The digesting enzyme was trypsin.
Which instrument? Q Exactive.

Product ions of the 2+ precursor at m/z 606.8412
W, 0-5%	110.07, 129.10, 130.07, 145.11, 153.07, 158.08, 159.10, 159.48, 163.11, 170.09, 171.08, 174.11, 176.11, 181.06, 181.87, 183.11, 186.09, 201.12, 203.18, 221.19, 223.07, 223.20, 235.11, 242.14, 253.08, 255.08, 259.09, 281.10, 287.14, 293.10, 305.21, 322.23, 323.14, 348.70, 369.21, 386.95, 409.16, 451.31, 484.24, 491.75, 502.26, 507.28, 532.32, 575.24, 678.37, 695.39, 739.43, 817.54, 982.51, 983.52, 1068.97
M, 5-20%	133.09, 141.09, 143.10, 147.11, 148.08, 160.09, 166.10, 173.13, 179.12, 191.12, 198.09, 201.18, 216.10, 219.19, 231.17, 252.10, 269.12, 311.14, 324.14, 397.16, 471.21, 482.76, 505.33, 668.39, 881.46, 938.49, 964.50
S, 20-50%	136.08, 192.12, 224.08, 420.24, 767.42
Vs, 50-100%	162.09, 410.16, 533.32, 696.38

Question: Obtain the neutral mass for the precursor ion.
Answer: From (m/z − 1.00728) × 2 we get 1211.668 Da.

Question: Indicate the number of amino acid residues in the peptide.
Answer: Residues: 8.

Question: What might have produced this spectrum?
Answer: [+304.2054]-DLYANTVL
Estimated confidence: 98%

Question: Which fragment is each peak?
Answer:
m/z 231.17: y2
m/z 420.24: b1
m/z 533.32: b2
m/z 696.38: b3
m/z 767.42: b4
m/z 881.46: b5
m/z 982.51: b6
m/z 678.37: b3-H2O
m/z 964.50: b6-H2O
m/z 505.33: a2
m/z 668.39: a3
m/z 739.43: a4
m/z 269.12: internal ANT-H2O
m/z 287.14: internal ANT
m/z 136.08: immonium Y

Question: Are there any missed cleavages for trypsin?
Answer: No missed cleavages.

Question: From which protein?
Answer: Actin, cytoplasmic 2 (ACTG1, P63261), residues 292 to 299 (shared; other genes: 2).

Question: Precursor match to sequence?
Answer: The m/z calculates to 606.8425, so the error is -2.2 ppm.

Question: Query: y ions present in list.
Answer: y2.